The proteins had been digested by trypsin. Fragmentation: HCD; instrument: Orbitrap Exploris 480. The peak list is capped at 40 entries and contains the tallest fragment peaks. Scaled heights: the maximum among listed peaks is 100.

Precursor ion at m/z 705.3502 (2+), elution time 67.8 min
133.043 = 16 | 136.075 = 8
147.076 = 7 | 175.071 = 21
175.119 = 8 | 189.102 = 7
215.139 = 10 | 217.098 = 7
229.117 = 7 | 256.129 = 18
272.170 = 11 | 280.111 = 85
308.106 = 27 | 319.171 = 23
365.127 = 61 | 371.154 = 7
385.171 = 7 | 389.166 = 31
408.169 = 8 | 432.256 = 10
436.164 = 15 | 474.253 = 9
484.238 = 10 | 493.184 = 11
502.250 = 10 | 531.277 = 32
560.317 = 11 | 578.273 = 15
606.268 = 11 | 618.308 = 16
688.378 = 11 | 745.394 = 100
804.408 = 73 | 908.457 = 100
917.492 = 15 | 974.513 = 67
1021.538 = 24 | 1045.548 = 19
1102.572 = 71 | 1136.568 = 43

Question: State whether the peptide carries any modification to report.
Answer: No, none.

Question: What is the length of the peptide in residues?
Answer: 13 residues.

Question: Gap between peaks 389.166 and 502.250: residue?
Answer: Measured gap 113.084 versus residue mass 113.084: a match to leucine or isoleucine (L/I).

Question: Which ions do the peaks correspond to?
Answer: 175.12 y1, 319.17 y3, 432.26 y4, 560.32 y5, 688.38 y6, 745.39 y7, 908.46 y8, 1021.54 y9, 1136.57 y10, 175.07 b2, 389.17 b4, 502.25 b5, 256.13 b3-H2O, 371.15 b4-H2O, 484.24 b5-H2O, 147.08 a2, 474.25 a5, 229.12 internal-DL, 136.08 imm(Y)

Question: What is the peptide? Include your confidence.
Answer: SSVDLYGQQIGSR
Conf.: 90%
Could also be: n/a
Likely co-fragmented peptide: C(cam)FGAGIVSSPSEAK, charge 2, m/z 705.34; its peaks: 308.11 b2, 365.13 b3, 436.16 b4, 493.18 b5, 531.28 y5, 606.27 b6, 618.31 y6, 804.41 y8, 917.49 y9, 974.51 y10, 1045.55 y11, 1102.57 y12